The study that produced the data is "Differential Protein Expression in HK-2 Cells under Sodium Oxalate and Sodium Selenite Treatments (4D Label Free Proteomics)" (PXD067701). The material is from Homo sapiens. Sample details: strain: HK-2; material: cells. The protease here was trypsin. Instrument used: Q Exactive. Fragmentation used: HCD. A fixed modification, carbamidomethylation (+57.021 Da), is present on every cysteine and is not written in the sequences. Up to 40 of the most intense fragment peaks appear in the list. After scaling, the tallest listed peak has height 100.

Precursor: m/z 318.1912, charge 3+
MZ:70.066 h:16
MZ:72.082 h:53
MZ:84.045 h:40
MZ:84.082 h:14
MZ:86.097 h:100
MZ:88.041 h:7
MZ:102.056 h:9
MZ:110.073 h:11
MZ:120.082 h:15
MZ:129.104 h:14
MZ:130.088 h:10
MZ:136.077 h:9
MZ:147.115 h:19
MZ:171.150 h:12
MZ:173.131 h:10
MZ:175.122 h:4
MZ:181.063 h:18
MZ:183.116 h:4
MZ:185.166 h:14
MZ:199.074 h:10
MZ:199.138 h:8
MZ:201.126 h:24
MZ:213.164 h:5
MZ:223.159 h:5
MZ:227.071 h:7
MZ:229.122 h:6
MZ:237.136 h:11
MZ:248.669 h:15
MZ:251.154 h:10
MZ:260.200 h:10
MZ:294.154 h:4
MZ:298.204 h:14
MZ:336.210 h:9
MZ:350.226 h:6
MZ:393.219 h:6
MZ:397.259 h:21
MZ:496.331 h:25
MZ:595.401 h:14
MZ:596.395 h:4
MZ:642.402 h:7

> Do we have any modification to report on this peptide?
No modification to report.

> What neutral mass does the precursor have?
951.552 Da; that is (m/z − 1.00728) times 3.

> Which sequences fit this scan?
EDLVVHIK
How sure: 0.99

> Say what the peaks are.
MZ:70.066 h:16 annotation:?
MZ:72.082 h:53 annotation:imm. V
MZ:84.045 h:40 annotation:imm. E-H2O
MZ:84.082 h:14 annotation:imm. K-NH3
MZ:86.097 h:100 annotation:imm. L/I
MZ:88.041 h:7 annotation:imm. D
MZ:102.056 h:9 annotation:a1
MZ:110.073 h:11 annotation:imm. H
MZ:120.082 h:15 annotation:?
MZ:129.104 h:14 annotation:y1-H2O
MZ:130.088 h:10 annotation:y1-NH3
MZ:136.077 h:9 annotation:?
MZ:147.115 h:19 annotation:y1
MZ:171.150 h:12 annotation:?
MZ:173.131 h:10 annotation:?
MZ:175.122 h:4 annotation:?
MZ:181.063 h:18 annotation:?
MZ:183.116 h:4 annotation:?
MZ:185.166 h:14 annotation:internal-LV-CO
MZ:199.074 h:10 annotation:?
MZ:199.138 h:8 annotation:y5+++
MZ:201.126 h:24 annotation:internal-DL-CO
MZ:213.164 h:5 annotation:internal-LV
MZ:223.159 h:5 annotation:internal-HI-CO
MZ:227.071 h:7 annotation:b2-H2O
MZ:229.122 h:6 annotation:internal-DL
MZ:237.136 h:11 annotation:internal-VH
MZ:248.669 h:15 annotation:y4++
MZ:251.154 h:10 annotation:internal-HI
MZ:260.200 h:10 annotation:y2
MZ:294.154 h:4 annotation:?
MZ:298.204 h:14 annotation:y5++
MZ:336.210 h:9 annotation:internal-VVH
MZ:350.226 h:6 annotation:internal-VHI
MZ:393.219 h:6 annotation:?
MZ:397.259 h:21 annotation:y3
MZ:496.331 h:25 annotation:y4
MZ:595.401 h:14 annotation:y5
MZ:596.395 h:4 annotation:?
MZ:642.402 h:7 annotation:?